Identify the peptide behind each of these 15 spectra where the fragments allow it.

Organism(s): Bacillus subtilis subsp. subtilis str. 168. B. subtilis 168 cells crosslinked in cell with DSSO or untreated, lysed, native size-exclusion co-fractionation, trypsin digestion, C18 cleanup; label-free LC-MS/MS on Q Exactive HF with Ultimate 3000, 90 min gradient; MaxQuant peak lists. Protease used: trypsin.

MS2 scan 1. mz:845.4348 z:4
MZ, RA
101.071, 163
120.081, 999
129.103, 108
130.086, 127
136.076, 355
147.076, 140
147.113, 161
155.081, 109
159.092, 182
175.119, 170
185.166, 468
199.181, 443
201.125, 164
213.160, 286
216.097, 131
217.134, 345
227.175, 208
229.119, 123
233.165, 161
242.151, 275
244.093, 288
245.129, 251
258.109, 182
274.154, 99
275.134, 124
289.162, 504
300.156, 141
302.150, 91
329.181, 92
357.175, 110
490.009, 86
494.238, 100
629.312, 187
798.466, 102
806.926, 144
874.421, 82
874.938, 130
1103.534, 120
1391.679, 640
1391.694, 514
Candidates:
1. ILADSEIQSLGPFFLDAGIPEEYKLEVDNR (confidence 0.60)
Matched peaks: 101.071 is immonium Q, 120.081 is immonium F, 136.076 is immonium Y, 175.119 is y1, 199.181 is a2, 227.175 is b2, 242.151 is int(AGI), 244.093 is int(DAG), 289.162 is y2, 300.156 is int(LAD), 302.150 is int(GPF), 329.181 is int(IQS), 357.175 is int(LDAG), 629.312 is b6, 874.421 is y15++, 1391.679 is y11

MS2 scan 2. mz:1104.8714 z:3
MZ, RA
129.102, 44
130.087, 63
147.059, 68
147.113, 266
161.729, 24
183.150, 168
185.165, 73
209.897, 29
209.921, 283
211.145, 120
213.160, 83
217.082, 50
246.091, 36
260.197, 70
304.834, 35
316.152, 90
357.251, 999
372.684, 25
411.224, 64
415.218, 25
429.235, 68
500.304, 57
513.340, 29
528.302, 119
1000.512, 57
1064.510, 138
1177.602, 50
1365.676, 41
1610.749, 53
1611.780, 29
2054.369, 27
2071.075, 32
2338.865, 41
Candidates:
1. LVSEVLESNGSTSQASIC[+71.0371]ASTLAM[+15.9949]M[+15.9949]DAGVPIK (confidence 0.90)
Matched peaks: 129.102 is y1-H2O, 130.087 is y1-NH3, 147.113 is y1, 183.150 is int(PI-CO), 185.165 is a2, 211.145 is int(PI), 213.160 is b2, 217.082 is int(SE), 246.091 is int(C[+71.0371]A), 260.197 is y2, 316.152 is int(VSE), 357.251 is y3, 411.224 is b4-H2O, 415.218 is int(VSEV), 429.235 is b4, 500.304 is a5, 513.340 is y5, 528.302 is b5, 1000.512 is y10-CH4SO, 1064.510 is y10, 1177.602 is y11, 1365.676 is y13, 1610.749 is y15

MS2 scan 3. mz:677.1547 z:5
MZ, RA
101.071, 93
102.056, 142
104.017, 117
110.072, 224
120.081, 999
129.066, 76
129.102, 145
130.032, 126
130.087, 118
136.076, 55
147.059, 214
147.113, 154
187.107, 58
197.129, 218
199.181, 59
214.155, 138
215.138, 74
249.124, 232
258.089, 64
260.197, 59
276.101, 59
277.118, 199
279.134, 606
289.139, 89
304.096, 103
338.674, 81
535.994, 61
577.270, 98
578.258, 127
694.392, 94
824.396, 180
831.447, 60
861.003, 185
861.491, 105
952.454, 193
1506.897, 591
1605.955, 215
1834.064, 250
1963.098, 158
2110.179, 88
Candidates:
1. QLSEHVFQC[+71.0371]EFELDVPLRIPVHTWFIK (confidence 0.90)
Matched peaks: 101.071 is a1, 102.056 is immonium E, 110.072 is immonium H, 120.081 is immonium F, 129.102 is y1-H2O, 130.087 is y1-NH3, 147.113 is y1, 197.129 is int(VP), 214.155 is a2, 249.124 is int(EF-CO), 260.197 is y2, 276.101 is int(C[+71.0371]E-CO), 277.118 is int(EF), 289.139 is b5-H2O++, 304.096 is int(C[+71.0371]E), 338.674 is b6-H2O++, 535.994 is y13+++, 577.270 is b5-H2O, 578.258 is b5-NH3, 694.392 is y5, 824.396 is b7-NH3, 831.447 is y6, 861.003 is y14++, 952.454 is b8-NH3, 1506.897 is y12, 1605.955 is y13, 1834.064 is y15, 1963.098 is y16, 2110.179 is y17

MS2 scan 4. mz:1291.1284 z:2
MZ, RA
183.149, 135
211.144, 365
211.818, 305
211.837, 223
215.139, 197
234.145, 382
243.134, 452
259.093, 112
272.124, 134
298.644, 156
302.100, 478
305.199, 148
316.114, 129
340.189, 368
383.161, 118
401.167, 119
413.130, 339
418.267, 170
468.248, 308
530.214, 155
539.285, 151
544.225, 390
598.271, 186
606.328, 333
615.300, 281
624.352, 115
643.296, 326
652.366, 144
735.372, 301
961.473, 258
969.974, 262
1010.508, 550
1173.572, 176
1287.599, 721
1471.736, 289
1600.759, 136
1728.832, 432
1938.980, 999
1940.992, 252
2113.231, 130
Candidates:
1. LEEGDVPLEQAINYFQEGMALSK (confidence 0.99)
Calculated monoisotopic mass: 2580.2418 Da | Mass error: +0.2 ppm | Explained intensity: 80% | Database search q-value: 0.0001
Matched peaks: 183.149 is int(PL-CO), 211.144 is int(PL), 215.139 is a2, 234.145 is y2, 243.134 is b2, 259.093 is int(EE), 272.124 is int(GDV), 302.100 is int(EGD), 316.114 is int(EEG), 340.189 is int(PLE), 401.167 is int(EGDV), 418.267 is y4, 468.248 is int(PLEQ), 539.285 is int(PLEQA), 544.225 is b5, 606.328 is y6, 615.300 is a6, 643.296 is b6, 652.366 is int(PLEQAI), 735.372 is y7, 961.473 is y17-NH3++, 969.974 is y17++, 1010.508 is y9, 1173.572 is y10, 1287.599 is y11, 1471.736 is y13, 1728.832 is y15, 1938.980 is y17

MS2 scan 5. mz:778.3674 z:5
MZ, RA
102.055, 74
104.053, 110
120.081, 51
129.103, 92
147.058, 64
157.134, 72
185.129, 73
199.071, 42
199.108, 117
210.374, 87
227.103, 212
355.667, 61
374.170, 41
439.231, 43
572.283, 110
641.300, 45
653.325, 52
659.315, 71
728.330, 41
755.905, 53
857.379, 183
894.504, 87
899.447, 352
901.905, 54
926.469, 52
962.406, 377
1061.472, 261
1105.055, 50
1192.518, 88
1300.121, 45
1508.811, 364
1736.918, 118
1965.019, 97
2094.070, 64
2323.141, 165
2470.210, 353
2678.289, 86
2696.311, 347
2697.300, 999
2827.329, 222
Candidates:
1. HTSFVSC[+71.0371]EVMPEFNDEIDIDIRTEDIKVDTYR (confidence 0.90)
Matched peaks: 102.055 is immonium E, 104.053 is immonium M, 120.081 is immonium F, 199.108 is int(PE-CO), 227.103 is int(PE), 374.170 is int(PEF), 439.231 is y3, 572.283 is b5, 641.300 is b6-H2O, 653.325 is y5, 659.315 is b6, 894.504 is y7, 899.447 is y22+++, 926.469 is y15++, 962.406 is b8, 1061.472 is b9, 1105.055 is y18++, 1192.518 is b10, 1300.121 is y21++, 1508.811 is y12, 1736.918 is y14, 1965.019 is y16, 2094.070 is y17, 2323.141 is y19, 2470.210 is y20, 2678.289 is y22-H2O, 2696.311 is y22, 2697.300 is y22 M+1, 2827.329 is y23

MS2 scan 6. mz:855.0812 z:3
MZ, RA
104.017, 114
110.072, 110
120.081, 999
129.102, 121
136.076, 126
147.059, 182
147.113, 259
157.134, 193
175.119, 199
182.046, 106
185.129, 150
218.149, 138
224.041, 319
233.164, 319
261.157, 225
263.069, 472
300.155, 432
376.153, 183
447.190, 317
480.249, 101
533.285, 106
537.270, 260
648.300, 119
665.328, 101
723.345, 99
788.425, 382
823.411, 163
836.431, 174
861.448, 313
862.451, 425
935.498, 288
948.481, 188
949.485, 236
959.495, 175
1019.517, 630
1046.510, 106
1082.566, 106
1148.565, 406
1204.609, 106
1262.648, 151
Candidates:
1. LAAHSAGDLVFFC[+71.0371]NSGAEANEGAIK (confidence 0.90)
Matched peaks: 110.072 is immonium H, 120.081 is immonium F, 129.102 is y1-H2O, 147.113 is y1, 157.134 is a2, 185.129 is b2, 533.285 is b6-H2O, 723.345 is b8, 836.431 is b9, 935.498 is b10, 959.495 is y10, 1046.510 is y11, 1082.566 is b11

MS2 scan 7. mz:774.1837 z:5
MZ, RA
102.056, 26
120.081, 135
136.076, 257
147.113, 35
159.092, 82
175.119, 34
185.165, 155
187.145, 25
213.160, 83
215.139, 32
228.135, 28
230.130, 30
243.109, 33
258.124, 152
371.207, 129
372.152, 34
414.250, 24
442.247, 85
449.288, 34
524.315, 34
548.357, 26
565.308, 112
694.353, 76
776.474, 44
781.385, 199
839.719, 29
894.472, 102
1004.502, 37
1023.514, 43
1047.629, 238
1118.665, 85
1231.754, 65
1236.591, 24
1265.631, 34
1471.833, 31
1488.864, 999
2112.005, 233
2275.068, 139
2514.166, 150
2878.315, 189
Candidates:
1. VIVHVIDMSGLEGRDPYDDYLTINQELSEYNLR (confidence 0.90)
Calculated monoisotopic mass: 3865.8833 Da | Mass error: -0.3 ppm | Explained intensity: 38% | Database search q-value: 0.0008
Matched peaks: 102.056 is immonium E, 136.076 is immonium Y, 175.119 is y1, 185.165 is a2, 213.160 is b2, 372.152 is int(NQE), 449.288 is b4, 548.357 is b5, 565.308 is y4, 694.353 is y5, 776.474 is b7, 781.385 is y6, 894.472 is y7, 1023.514 is y8, 1236.591 is b22-NH3++, 1265.631 is y10, 2112.005 is b19, 2275.068 is b20

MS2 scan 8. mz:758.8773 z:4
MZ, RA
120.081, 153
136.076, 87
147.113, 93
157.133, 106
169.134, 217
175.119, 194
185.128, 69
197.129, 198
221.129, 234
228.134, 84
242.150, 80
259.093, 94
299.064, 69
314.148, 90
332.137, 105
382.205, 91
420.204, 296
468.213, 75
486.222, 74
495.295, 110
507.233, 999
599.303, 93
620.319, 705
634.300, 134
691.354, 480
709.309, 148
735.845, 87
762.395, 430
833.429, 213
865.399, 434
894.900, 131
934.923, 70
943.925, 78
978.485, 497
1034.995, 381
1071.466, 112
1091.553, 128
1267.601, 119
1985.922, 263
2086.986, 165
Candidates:
1. EELNIPVMHDDQHGTAVVTLAAAISAC[+71.0371]R (confidence 0.90)
Matched peaks: 157.133 is int(LA-CO), 169.134 is int(PV-CO), 175.119 is y1, 185.128 is int(LA), 197.129 is int(PV), 228.134 is int(LN), 259.093 is b2, 332.137 is y2-NH3, 420.204 is y3, 468.213 is b4-H2O, 486.222 is b4, 507.233 is y4, 599.303 is b5, 620.319 is y5, 691.354 is y6, 762.395 is y7, 833.429 is y8, 934.923 is b17-H2O++, 943.925 is b17++, 1034.995 is b19-H2O++, 1985.922 is b18, 2086.986 is b19

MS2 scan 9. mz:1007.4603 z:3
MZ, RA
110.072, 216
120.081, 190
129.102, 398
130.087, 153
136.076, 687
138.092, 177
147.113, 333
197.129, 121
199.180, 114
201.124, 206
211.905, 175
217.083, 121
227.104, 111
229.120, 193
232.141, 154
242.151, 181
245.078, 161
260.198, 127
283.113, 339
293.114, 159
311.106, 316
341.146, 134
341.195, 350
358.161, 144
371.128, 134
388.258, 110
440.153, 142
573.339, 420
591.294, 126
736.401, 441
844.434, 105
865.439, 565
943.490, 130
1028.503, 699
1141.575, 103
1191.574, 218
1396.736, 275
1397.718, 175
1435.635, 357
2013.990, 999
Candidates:
1. M[+15.9949]YETEGFKLEDILDEYYEYGQQIK (confidence 0.90)
Calculated monoisotopic mass: 3019.3685 Da | Mass error: -3.1 ppm | Explained intensity: 65% | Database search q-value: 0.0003
Matched peaks: 120.081 is immonium F, 129.102 is y1-H2O, 130.087 is y1-NH3, 136.076 is immonium Y, 147.113 is y1, 201.124 is int(DI-CO), 217.083 is int(ED-CO), 229.120 is int(DI), 242.151 is int(QI), 245.078 is int(ED), 260.198 is y2, 283.113 is a2, 293.114 is int(YE), 311.106 is b2, 358.161 is int(LED), 388.258 is y3, 440.153 is b3, 573.339 is y5, 736.401 is y6, 865.439 is y7, 1028.503 is y8, 1191.574 is y9, 1435.635 is y11

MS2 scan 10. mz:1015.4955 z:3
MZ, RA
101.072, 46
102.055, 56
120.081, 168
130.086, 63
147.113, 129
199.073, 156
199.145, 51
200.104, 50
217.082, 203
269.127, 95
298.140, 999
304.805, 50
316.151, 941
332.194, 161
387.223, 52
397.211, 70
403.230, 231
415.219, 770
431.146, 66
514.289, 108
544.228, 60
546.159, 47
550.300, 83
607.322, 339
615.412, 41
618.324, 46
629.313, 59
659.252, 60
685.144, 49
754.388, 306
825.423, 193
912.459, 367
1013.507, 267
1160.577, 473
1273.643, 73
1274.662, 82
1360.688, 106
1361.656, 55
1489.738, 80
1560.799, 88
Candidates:
1. DTVVVDEDADIELAAQSIFTSAFGFAGQK (confidence 0.99)
Calculated monoisotopic mass: 3043.4662 Da | Mass error: -0.5 ppm | Explained intensity: 88% | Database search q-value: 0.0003
Matched peaks: 101.072 is immonium Q, 102.055 is immonium E, 120.081 is immonium F, 130.086 is y1-NH3, 147.113 is y1, 199.073 is b2-H2O, 199.145 is int(VV), 200.104 is int(AQ), 217.082 is b2, 298.140 is b3-H2O, 316.151 is b3, 332.194 is y3, 387.223 is a4, 397.211 is b4-H2O, 403.230 is y4, 415.219 is b4, 514.289 is b5, 550.300 is y5, 607.322 is y6, 629.313 is b6, 754.388 is y7, 825.423 is y8, 912.459 is y9, 1013.507 is y10, 1160.577 is y11, 1360.688 is y13

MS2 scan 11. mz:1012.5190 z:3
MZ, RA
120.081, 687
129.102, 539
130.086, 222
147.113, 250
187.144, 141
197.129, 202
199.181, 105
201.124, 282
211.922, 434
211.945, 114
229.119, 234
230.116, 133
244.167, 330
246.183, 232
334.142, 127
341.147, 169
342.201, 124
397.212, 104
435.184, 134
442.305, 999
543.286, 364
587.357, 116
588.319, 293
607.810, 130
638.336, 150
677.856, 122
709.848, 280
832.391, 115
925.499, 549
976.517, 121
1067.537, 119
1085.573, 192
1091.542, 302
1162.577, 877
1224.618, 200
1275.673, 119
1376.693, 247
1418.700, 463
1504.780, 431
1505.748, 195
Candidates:
1. KAQM[+15.9949]LPLADTFADIGATIADNFQTNKPK (confidence 0.90)
Calculated monoisotopic mass: 3034.5434 Da | Mass error: -2.7 ppm | Explained intensity: 63% | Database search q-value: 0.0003
Matched peaks: 120.081 is immonium F, 129.102 is y1-H2O, 130.086 is y1-NH3, 147.113 is y1, 229.119 is b4-H2O++, 230.116 is int(QT), 244.167 is y2, 334.142 is int(FAD), 543.286 is b10++, 587.357 is y5, 588.319 is b5, 607.810 is b11-H2O++, 638.336 is y11++, 709.848 is b13++, 976.517 is y8, 1067.537 is b10-H2O, 1085.573 is b10, 1091.542 is y9, 1162.577 is y10, 1224.618 is y23++, 1275.673 is y11, 1376.693 is y12, 1418.700 is b13, 1504.780 is y14

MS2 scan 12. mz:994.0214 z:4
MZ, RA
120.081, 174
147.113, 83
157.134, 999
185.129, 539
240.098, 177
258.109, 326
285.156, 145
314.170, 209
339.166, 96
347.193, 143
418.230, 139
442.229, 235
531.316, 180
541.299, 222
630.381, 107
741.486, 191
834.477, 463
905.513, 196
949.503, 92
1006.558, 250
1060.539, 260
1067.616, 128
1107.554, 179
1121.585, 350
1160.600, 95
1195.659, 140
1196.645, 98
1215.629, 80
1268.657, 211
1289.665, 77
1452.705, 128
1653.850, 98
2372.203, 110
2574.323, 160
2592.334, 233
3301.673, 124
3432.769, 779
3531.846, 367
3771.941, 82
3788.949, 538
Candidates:
1. AIEQVLQSEHIQLLGVHC[+71.0371]HIGSQIFDTAGFVLAAEK (confidence 0.90)
Matched peaks: 120.081 is immonium F, 147.113 is y1, 157.134 is a2, 185.129 is b2, 240.098 is int(EQ-H2O), 258.109 is int(EQ), 314.170 is b3, 347.193 is y3, 418.230 is y4, 442.229 is b4, 531.316 is y5, 541.299 is b5, 630.381 is y6, 834.477 is y8, 905.513 is y9, 1006.558 is y10, 1121.585 is y11, 1268.657 is y12, 1653.850 is y16, 2574.323 is b23-H2O, 2592.334 is b23, 3301.673 is y30-H2O, 3432.769 is y31, 3531.846 is y32, 3771.941 is y34-NH3, 3788.949 is y34

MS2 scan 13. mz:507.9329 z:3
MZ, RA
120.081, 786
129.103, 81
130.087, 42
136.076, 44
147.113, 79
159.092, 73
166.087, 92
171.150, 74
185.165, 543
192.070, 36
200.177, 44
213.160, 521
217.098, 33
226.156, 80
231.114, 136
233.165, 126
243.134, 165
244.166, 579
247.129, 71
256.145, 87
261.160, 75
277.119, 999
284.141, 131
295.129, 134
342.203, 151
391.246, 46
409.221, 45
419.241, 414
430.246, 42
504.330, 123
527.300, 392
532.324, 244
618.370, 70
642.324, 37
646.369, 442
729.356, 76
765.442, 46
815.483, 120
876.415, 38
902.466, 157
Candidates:
1. RVYLNFSDPWPK (confidence 0.99)
Calculated monoisotopic mass: 1520.7776 Da | Mass error: -0.5 ppm | Explained intensity: 52% | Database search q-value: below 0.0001
Matched peaks: 120.081 is immonium F, 129.103 is y1-H2O, 130.087 is y1-NH3, 136.076 is immonium Y, 147.113 is y1, 159.092 is immonium W, 226.156 is y2-H2O, 244.166 is y2, 256.145 is int(PW-CO), 284.141 is int(PW), 391.246 is a3, 419.241 is b3, 430.246 is y3, 504.330 is a4, 527.300 is y4, 532.324 is b4, 618.370 is a5, 642.324 is y5, 646.369 is b5, 729.356 is y6

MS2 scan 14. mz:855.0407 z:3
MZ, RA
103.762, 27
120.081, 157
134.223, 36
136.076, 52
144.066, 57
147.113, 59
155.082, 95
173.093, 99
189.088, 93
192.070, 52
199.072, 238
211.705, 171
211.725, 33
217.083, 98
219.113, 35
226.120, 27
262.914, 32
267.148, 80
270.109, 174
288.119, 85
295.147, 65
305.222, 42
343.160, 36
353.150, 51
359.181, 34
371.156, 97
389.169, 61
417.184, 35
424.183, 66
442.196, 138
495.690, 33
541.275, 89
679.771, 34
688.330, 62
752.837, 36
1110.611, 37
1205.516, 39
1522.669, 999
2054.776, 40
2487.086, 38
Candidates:
1. DTATAFFEGTPGYEEQMFGEHAK (confidence 0.90)
Calculated monoisotopic mass: 2562.1009 Da | Mass error: -0.3 ppm | Explained intensity: 75% | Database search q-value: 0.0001
Matched peaks: 120.081 is immonium F, 136.076 is immonium Y, 147.113 is y1, 155.082 is int(PG), 173.093 is int(TA), 189.088 is a2, 199.072 is b2-H2O, 217.083 is b2, 219.113 is int(AF), 267.148 is int(FF-CO), 270.109 is b3-H2O, 288.119 is b3, 295.147 is int(FF), 371.156 is b4-H2O, 389.169 is b4, 442.196 is b5-H2O, 541.275 is y5, 752.837 is y13-H2O++, 1205.516 is y10, 1522.669 is y13

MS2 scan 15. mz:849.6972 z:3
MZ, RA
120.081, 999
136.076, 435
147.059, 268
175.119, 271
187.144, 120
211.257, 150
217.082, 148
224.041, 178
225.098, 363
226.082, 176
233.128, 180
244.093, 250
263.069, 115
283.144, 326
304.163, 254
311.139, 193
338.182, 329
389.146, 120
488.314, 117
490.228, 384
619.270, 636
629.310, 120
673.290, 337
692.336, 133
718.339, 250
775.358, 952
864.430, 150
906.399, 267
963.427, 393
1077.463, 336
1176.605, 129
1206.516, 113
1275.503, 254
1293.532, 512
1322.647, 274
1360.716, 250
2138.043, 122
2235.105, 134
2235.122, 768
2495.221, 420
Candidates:
1. ENYGNIEC[+71.0371]FISENGMGVEGEER (confidence 0.90)
Matched peaks: 120.081 is immonium F, 136.076 is immonium Y, 175.119 is y1, 217.082 is int(SE), 226.082 is b2-H2O, 244.093 is b2, 304.163 is y2, 389.146 is b3-H2O, 490.228 is y4, 619.270 is y5, 673.290 is b6-H2O, 718.339 is y6, 775.358 is y7, 906.399 is y8, 963.427 is y9, 1077.463 is y10, 1206.516 is y11, 1293.532 is y12